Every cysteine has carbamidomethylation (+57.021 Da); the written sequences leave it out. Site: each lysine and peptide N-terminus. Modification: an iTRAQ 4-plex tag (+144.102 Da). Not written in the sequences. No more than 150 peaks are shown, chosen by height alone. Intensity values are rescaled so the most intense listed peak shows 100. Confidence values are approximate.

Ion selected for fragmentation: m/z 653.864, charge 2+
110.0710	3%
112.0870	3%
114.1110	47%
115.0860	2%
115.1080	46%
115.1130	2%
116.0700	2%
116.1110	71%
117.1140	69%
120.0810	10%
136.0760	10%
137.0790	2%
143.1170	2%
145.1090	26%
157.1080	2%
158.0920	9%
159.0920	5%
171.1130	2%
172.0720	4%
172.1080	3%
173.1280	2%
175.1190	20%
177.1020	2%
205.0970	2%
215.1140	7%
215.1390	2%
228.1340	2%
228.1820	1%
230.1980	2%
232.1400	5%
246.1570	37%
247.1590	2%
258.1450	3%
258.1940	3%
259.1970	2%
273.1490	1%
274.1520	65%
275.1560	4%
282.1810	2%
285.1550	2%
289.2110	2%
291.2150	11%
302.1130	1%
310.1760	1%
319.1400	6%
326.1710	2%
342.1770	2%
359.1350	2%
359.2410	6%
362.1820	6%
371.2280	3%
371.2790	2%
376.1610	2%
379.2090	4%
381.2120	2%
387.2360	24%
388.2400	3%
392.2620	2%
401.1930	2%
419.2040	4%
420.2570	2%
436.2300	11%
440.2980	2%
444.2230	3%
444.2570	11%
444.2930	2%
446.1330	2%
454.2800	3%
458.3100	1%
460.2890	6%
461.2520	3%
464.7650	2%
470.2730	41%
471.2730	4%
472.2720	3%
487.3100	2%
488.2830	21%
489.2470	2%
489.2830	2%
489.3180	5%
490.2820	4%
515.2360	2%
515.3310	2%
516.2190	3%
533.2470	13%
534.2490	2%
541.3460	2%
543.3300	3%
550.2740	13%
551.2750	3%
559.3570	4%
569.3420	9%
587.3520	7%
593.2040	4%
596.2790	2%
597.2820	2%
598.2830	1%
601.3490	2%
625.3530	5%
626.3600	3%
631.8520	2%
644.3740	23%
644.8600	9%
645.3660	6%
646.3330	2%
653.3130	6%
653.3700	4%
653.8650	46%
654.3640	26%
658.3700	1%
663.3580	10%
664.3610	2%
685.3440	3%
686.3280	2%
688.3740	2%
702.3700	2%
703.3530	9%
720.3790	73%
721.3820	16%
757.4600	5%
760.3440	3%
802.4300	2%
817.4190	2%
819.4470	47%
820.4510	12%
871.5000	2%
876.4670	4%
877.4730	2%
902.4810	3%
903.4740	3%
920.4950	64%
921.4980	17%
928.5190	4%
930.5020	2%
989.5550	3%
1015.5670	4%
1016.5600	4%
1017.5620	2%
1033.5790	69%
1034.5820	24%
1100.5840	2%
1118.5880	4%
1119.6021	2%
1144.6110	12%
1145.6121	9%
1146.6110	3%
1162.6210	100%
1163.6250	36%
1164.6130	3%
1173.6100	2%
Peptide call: ELTVGINGFGR, probability 99%
PTMs: only the fixed ones; Elemental formula: C55[13C]3H95N16[15N]O17; Share of listed intensity explained: 76%; Cleavages seen: 10 of 10; Neutral mass: 1305.713 Da; Order taken from the database: none
Marked peaks:
- 720.3790: y7
- 116.1110: tag reporter
- 1033.5790: y10
- 117.1140: tag reporter
- 274.1520: b1
- 920.4950: y9
- 114.1110: tag reporter
- 819.4470: y8
- 115.1080: tag reporter
- 653.8650: p²⁺
- 470.2730: b3-H2O
- 246.1570: a1
- 654.3640: p²⁺+i
- 145.1090: tag ion
- 1034.5820: y10+i
- 387.2360: b2
- 644.3740: b5
- 488.2830: b3
- 175.1190: y1
- 921.4980: y9+i
- 721.3820: y7+i
- 533.2470: y5-NH3
- 550.2740: y5
- 820.4510: y8+i
- 436.2300: y4
- 120.0810: immonium F
- 663.3580: y6
- 158.0920: y1-NH3
- 569.3420: b4-H2O
- 703.3530: y7-NH3
- 644.8600: p-H2O²⁺
- 215.1140: y2-NH3
- 587.3520: b4
- 359.2410: a2
- 319.1400: int NGF
- 460.2890: a3
- 645.3660: p-H2O²⁺+i
- 362.1820: y3-NH3
- 232.1400: y2
- 757.4600: b6
- 419.2040: y4-NH3
- 559.3570: a4
- 471.2730: b3-H2O+i
- 1016.5600: y10-NH3
- 379.2090: y3
- 1015.5670: y10-H2O
- 275.1560: b1+i
- 928.5190: b8
- 172.0720: int NG
- 371.2280: int LTVG
- 903.4740: y9-NH3
- 551.2750: y5+i
- 112.0870: immonium R-NH3
- 902.4810: y9-H2O
- 258.1450: int TVG
- 388.2400: b2+i
- 285.1550: int GIN
- 489.2830: b3+i
- 342.1770: int GING
- 664.3610: y6+i
- 376.1610: int NGFG
- 871.5000: b7
- 115.1130: tag reporter
- 157.1080: y1-H2O
- 143.1170: int GI-CO
- 215.1390: int LT
- 1017.5620: y10-NH3+i
- 646.3330: y6-NH3
- 247.1590: a1+i
- 534.2490: y5-NH3+i
- 177.1020: int GF-CO
- 228.1340: int IN
- 205.0970: int GF
- 171.1130: int GI

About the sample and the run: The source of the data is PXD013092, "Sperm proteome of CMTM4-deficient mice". Species of origin: Mus musculus. The digesting enzyme was trypsin. Instrument of acquisition: Q Exactive.